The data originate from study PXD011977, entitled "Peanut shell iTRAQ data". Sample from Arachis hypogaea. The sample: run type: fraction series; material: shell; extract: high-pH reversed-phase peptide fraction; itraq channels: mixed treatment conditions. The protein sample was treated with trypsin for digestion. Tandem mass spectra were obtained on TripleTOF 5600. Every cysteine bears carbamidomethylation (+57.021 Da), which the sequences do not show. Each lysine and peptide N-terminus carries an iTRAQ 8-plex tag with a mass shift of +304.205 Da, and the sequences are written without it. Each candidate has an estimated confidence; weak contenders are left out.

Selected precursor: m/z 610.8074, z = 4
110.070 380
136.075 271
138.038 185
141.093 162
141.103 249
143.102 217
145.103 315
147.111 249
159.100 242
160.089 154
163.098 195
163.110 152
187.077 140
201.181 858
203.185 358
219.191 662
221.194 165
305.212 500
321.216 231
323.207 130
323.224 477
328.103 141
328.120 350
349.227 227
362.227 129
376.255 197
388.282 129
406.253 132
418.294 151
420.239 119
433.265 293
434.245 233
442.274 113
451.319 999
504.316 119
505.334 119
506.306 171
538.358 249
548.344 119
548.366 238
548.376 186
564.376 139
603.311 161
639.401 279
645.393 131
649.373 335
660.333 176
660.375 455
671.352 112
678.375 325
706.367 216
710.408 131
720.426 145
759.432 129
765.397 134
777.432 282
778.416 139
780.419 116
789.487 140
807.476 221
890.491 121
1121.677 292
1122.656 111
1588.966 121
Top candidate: QASSVLADDDPDDPATSK - 0.90
Modified residues: only the fixed ones
Chemical formula: C88[13C]14H166N26[15N]2O40
Monoisotopic mass: 2439.2227 Da
Mass error: -9.1 ppm
Share of listed intensity explained: 26%
Ions assigned: 305.212: intact tag | 433.265: b1 | 451.319: y1 | 504.316: b2 | 538.358: y2 | 639.401: y3 | 660.375: b4-18 | 678.375: b4 | 759.432: b5-18 | 777.432: b5 | 789.487: y5-18 | 807.476: y5